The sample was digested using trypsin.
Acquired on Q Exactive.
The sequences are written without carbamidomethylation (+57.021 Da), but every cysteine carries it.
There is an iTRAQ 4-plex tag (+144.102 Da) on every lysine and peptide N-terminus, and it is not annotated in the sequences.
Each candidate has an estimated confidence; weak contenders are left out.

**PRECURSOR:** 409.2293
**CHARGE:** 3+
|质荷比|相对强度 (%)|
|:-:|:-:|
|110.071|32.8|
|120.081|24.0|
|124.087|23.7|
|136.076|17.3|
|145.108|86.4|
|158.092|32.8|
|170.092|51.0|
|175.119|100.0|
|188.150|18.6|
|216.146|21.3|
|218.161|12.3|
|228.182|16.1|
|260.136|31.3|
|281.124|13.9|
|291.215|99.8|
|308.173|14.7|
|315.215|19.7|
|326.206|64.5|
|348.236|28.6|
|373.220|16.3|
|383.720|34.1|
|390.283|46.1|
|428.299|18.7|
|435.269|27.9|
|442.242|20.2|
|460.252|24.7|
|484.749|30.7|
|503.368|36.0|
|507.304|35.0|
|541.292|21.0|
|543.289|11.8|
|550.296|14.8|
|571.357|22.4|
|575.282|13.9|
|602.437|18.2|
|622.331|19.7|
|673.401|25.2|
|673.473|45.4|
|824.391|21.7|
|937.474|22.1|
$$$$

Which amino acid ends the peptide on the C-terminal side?
Residue: arginine (R).

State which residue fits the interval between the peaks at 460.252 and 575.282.
Gap: 115.030 | Match: aspartate (D) | Residue mass: 115.027

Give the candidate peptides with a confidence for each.
ISDDKFGR
ID confidence: firm

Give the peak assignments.
y1 +R at 175.119, y4++ +KFG at 326.206, y5++ +D at 383.720, y7++ +SD at 484.749, b3 +ISD at 460.252, b4 +D at 575.282, y1-NH3 at 158.092, b3-H2O at 442.242, Imm-F at 120.081, intact tag at 145.108

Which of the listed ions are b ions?
b3 and b4.

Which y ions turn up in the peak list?
y1, y4, y5 and y7.